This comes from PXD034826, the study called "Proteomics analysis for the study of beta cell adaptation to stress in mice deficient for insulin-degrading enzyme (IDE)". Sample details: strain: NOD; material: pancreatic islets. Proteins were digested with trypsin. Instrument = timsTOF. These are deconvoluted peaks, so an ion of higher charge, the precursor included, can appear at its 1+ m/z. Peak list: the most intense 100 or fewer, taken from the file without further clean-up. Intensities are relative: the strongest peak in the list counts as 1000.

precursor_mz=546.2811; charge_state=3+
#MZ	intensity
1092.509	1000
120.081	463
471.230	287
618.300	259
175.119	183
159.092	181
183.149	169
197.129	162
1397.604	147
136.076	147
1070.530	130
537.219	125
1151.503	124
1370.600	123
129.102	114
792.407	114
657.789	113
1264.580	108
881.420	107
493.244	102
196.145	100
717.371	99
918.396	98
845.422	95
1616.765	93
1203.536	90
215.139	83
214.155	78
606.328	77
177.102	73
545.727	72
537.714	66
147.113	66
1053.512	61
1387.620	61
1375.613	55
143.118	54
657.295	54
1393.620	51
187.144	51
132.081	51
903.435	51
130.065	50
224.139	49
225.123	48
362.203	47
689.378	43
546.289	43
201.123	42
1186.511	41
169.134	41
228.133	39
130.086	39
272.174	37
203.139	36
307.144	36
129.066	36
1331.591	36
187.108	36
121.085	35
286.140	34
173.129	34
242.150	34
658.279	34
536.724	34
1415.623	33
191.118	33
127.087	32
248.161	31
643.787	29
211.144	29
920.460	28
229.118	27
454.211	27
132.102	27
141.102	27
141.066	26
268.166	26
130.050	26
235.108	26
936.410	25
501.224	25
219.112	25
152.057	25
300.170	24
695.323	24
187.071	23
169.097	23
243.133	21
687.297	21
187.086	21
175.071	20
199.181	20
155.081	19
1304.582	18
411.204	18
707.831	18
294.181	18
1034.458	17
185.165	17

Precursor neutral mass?
M = (m/z − 1.00728) × 3 = 1635.821 Da.

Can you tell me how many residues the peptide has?
It contains 13 residues.

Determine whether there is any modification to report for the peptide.
Modifications to report: none.

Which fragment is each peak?
147.113 y1, 248.161 y2, 362.203 y3, 493.244 y4, 606.328 y5, 792.407 y6, 920.460 y7, 471.230 b4, 618.300 b5, 717.371 b6, 845.422 b7, 129.102 y1-18, 130.086 y1-17, 903.435 y7-17, 689.378 a6, 120.081 immonium F, 159.092 immonium W, 121.085 immonium F isotope

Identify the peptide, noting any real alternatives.
RAQDFVQWLMNTK, probability 0.99

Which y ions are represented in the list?
y1, y2, y3, y4, y5, y6 and y7.

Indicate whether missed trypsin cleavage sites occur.
Missed cleavages: 1; C-terminal to R1.

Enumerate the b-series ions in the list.
b4, b5, b6 and b7.

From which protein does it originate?
Pro-glucagon (Gcg, P55095), residues 70 to 82.